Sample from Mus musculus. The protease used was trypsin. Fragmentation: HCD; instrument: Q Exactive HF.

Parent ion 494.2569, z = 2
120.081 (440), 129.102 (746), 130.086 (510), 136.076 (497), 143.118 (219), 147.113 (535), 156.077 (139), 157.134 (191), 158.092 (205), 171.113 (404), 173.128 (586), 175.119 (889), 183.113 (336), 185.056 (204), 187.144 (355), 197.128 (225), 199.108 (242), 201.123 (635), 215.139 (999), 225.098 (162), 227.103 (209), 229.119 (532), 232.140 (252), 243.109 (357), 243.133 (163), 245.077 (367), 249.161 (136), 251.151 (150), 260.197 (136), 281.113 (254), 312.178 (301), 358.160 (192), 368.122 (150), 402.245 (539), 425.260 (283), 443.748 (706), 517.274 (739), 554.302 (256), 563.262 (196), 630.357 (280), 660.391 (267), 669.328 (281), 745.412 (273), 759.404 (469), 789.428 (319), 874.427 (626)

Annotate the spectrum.
175.119	y1 +R
232.140	y2 +G
402.245	y4 +AV
517.274	y5 +D
630.357	y6 +I
759.404	y7 +E
874.427	y8 +D
229.119	b2 +ID
358.160	b3 +E
158.092	y1-NH3
201.123	a2

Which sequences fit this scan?
IDEIDAVGR
Certainty: 0.99

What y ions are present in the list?
y1, y2, y4, y5, y6, y7 and y8.

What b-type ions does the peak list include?
b2 and b3.

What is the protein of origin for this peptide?
Mitochondrial inner membrane m-AAA protease component AFG3L2 (Afg3l2, Q8JZQ2), residues 405 to 413.

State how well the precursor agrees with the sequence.
The calculated m/z equals 494.2589; accordingly, the error equals -4.1 ppm.